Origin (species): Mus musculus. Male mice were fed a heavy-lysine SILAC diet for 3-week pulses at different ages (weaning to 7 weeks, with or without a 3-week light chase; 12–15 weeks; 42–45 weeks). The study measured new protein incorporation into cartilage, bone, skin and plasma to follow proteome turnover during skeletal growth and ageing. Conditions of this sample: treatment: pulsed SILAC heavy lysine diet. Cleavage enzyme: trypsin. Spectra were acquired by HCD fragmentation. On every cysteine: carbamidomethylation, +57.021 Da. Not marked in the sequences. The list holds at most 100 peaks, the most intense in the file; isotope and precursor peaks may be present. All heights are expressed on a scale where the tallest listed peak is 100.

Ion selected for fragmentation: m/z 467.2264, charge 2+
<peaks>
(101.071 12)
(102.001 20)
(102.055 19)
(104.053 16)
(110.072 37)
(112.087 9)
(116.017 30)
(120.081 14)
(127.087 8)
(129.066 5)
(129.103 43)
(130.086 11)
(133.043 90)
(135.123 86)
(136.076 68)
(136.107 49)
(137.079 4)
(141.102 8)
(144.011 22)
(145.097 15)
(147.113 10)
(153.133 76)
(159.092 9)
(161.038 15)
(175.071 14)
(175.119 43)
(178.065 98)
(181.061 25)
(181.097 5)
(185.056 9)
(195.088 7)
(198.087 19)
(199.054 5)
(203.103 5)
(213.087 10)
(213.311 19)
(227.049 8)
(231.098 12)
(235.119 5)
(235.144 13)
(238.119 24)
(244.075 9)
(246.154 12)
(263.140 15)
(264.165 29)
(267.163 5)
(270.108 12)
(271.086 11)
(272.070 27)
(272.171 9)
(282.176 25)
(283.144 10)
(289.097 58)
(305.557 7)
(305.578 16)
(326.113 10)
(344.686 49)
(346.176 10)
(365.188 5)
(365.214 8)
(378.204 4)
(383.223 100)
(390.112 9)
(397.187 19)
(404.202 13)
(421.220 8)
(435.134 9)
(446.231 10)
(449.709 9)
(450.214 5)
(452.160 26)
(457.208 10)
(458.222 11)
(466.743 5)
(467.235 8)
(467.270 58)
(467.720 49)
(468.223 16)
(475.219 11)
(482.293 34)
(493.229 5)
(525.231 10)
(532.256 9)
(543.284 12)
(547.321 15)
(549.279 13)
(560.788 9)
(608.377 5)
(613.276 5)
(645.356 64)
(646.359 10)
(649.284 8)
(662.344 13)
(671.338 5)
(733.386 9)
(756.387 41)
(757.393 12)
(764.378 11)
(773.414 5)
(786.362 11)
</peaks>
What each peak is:
* 101.07 = imm Q
* 102.06 = imm E
* 133.04 = a1
* 135.12 = y1-18
* 136.08 = imm Y
* 136.11 = y1-17
* 137.08 = imm Y M+1
* 153.13 = y1
* 264.17 = y2-18
* 271.09 = b2-18
* 272.07 = b2-17
* 282.18 = y2
* 289.10 = b2
* 365.21 = y3-18
* 378.20 = y6-18^2
* 383.22 = y3
* 435.13 = b3-17
* 452.16 = b3
* 458.22 = parent-18^2
* 482.29 = y4
* 493.23 = internal YVTE
* 645.36 = y5
* 646.36 = y5 M+1
* 756.39 = y6-17
* 757.39 = y6-17 M+1
* 773.41 = y6
Rank 1: CQYVTEK(+6), high, 99%
Precursor error: +1.4 ppm